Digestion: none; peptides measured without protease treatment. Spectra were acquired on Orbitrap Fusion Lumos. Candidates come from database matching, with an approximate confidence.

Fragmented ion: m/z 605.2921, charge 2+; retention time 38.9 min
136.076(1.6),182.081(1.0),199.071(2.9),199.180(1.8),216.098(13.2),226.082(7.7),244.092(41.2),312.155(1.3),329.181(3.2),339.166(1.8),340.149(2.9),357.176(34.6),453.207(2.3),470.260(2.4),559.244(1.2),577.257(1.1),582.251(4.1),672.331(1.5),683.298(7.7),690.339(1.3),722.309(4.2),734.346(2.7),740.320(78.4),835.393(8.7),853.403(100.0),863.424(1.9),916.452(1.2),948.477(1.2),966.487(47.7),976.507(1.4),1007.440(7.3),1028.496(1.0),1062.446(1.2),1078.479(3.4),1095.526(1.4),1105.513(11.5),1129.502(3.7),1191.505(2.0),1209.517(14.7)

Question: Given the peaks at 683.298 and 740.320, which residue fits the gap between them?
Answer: They sit 57.022 apart, and that matches glycine (G) (residue mass 57.021).

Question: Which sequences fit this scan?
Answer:
1. NEILGTERDY (0.99)

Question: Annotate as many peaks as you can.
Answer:
| m/z | ion |
|---|---|
| 853.40 | y7 |
| 740.32 | y6 |
| 966.49 | y8 |
| 244.09 | b2 |
| 357.18 | b3 |
| 216.10 | a2 |
| 835.39 | y7-H2O |
| 683.30 | y5 |
| 226.08 | b2-H2O |
| 722.31 | y6-H2O |
| 582.25 | y4 |
| 329.18 | a3 |
| 340.15 | b3-NH3 |
| 470.26 | b4 |
| 453.21 | y3 |
| 339.17 | b3-H2O |
| 136.08 | immonium Y |
| 1095.53 | y9 |
| 948.48 | y8-H2O |
| 1028.50 | b9 |
| 182.08 | y1 |

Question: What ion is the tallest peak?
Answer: m/z 853.403 is due to y7, that is, the last 7 residues (LGTERDY), charge 1+.

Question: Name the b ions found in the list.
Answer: b2, b3, b4 and b9.